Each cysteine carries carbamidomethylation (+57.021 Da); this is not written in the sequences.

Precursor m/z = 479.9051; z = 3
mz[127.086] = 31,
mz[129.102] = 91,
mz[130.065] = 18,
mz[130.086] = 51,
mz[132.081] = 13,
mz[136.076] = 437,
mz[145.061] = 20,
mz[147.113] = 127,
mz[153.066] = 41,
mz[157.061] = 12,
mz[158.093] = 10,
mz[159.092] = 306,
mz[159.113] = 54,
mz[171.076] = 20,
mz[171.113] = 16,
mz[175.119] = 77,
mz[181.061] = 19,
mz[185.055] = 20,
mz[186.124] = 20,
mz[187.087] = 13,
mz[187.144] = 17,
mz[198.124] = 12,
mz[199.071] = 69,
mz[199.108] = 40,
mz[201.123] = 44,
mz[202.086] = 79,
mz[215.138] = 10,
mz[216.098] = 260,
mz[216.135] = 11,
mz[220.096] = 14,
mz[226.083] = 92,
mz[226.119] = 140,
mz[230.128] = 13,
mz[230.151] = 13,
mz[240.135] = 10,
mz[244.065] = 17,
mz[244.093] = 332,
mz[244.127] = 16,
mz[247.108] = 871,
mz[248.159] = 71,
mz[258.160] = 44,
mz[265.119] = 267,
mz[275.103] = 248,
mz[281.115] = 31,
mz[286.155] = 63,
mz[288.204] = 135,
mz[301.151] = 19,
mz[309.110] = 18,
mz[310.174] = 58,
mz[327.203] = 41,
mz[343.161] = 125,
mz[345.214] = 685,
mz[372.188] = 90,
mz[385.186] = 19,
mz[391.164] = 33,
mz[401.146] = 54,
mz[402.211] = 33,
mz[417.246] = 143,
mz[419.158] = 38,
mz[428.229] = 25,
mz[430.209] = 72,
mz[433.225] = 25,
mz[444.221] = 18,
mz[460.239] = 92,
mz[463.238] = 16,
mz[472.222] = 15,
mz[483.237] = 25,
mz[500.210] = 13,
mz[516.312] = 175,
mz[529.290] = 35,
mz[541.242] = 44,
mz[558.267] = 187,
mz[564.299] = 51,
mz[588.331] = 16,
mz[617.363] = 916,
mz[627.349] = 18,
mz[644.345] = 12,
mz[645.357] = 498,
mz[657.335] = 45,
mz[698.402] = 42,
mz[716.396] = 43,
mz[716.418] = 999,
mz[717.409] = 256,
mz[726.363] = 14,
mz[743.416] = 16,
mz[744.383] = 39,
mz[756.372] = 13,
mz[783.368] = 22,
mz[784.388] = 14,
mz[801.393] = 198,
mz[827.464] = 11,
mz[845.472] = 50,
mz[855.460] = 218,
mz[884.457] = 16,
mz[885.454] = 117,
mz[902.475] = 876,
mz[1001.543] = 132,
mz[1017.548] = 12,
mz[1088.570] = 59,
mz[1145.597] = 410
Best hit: EYGSVWAGKDPTK
Confidence: almost certain
Chemical formula: C65H96N16O21
Theoretical neutral mass: 1436.6936 Da
Error: -0.1 ppm
Bonds covered: 11 of 12
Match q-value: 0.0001
From protein: Staphylococcal nuclease domain-containing protein 1 (LOC113498757, A0A7E5W287)
Position in protein: 97-109
Organism: Trichoplusia ni
Order not shown by the fragments: E1-Y2
Annotation: 129.10 y(1)-H2O, 130.09 y(1)-NH3, 136.08 Imm-Y, 145.06 int(GS), 147.11 y(1), 159.09 Imm-W, 171.11 int(PT-CO), 186.12 int(GK), 199.11 int(PT), 230.15 y(2)-H2O, 248.16 y(2), 265.12 a(2), 275.10 b(2)-H2O, 286.16 y(5)-NH3 2+, 301.15 int(GKD), 327.20 y(3)-H2O, 345.21 y(3), 372.19 int(AGKD), 419.16 b(4)-H2O, 430.21 int(GSVW), 444.22 int(SVWA), 460.24 y(4), 564.30 y(11)-H2O 2+, 588.33 y(5), 627.35 y(6)-H2O, 645.36 y(6), 716.40 y(7), 884.46 y(8)-H2O, 885.45 y(8)-NH3, 902.48 y(8), 1001.54 y(9), 1088.57 y(10), 1145.60 y(11)

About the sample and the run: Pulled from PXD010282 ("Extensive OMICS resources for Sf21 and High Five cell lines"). The study covers Spodoptera frugiperda and Trichoplusia ni. Sample details: strain: High Five; material: cells; extract: tryptic peptides, high pH reversed-phase prefractionated; method: MaxQuant Andromeda peak list, HCD FTMS. Proteins were cut into peptides with trypsin. Fragment peaks have been charge-reduced to 1+ wherever their charge could be determined.